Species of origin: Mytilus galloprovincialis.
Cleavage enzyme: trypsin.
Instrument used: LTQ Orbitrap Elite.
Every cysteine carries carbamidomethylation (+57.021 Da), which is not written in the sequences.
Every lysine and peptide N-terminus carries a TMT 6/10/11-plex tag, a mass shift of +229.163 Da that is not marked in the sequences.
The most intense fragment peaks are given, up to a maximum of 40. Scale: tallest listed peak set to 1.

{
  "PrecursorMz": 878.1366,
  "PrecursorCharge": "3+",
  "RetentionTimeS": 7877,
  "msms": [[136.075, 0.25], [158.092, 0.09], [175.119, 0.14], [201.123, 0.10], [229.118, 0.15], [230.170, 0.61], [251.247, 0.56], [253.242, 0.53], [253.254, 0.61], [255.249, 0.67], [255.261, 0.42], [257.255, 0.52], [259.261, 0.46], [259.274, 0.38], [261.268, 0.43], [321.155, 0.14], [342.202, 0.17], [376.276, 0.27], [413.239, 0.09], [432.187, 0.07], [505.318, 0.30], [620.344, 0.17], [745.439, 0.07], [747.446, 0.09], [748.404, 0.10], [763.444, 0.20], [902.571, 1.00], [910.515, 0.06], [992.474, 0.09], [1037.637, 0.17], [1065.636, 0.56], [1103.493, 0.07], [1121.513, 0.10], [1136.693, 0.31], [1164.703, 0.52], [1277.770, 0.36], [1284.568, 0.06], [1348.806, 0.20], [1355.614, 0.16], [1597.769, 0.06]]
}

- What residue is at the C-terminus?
  Lysine [K].

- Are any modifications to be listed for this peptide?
  No, none.

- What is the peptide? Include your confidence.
  #1 SKIDYVLAYEDEQDEK (almost certain, 99%)

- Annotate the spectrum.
  136.075 [Y immonium], 230.170 [intact tag], 376.276 [y1], 505.318 [y2], 620.344 [y3], 747.446 [b9-H2O^2+], 748.404 [y4], 902.571 [b4], 992.474 [y6], 1037.637 [a5], 1065.636 [b5], 1121.513 [y7], 1164.703 [b6], 1284.568 [y8], 1355.614 [y9]

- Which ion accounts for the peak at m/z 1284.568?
  mz=1284.568; ion=y8; description=the last 8 residues (YEDEQDEK), charge 1+

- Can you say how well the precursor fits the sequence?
  By calculation the m/z is 878.1369, which means an error of -0.3 ppm.

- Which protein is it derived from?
  Anoctamin (MGAL_10B007630, A0A8B6D6T7), residues 139 to 154.